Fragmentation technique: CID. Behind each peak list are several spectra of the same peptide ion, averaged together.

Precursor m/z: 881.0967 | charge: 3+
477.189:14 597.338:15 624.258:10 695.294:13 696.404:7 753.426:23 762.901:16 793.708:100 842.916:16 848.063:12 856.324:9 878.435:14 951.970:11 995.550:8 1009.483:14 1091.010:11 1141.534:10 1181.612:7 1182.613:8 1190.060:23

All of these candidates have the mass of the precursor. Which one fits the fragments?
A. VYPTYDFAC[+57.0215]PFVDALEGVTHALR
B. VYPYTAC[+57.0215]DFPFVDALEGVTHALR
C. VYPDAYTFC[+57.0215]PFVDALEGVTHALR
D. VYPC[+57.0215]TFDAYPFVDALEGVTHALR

A = VYPTYDFAC[+57.0215]PFVDALEGVTHALR. b and y ions matched to peaks: 13 for A, 9 for B, 9 for C and 8 for D.

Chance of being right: 0.99
Matched peaks: 477.189 -> internal PTYD | 597.338 -> y(5) | 624.258 -> internal PTYDF | 695.294 -> internal PTYDFA | 696.404 -> y(6) | 753.426 -> y(7) | 762.901 -> y(14)^2 | 793.708 -> y(21)^3 | 842.916 -> y(15)^2 | 848.063 -> y(22)^3 | 878.435 -> y(16)^2 | 951.970 -> y(17)^2 | 995.550 -> y(9) | 1009.483 -> y(18)^2 | 1091.010 -> y(19)^2 | 1141.534 -> y(20)^2 | 1181.612 -> y(11) | 1182.613 -> y(11) 13C | 1190.060 -> y(21)^2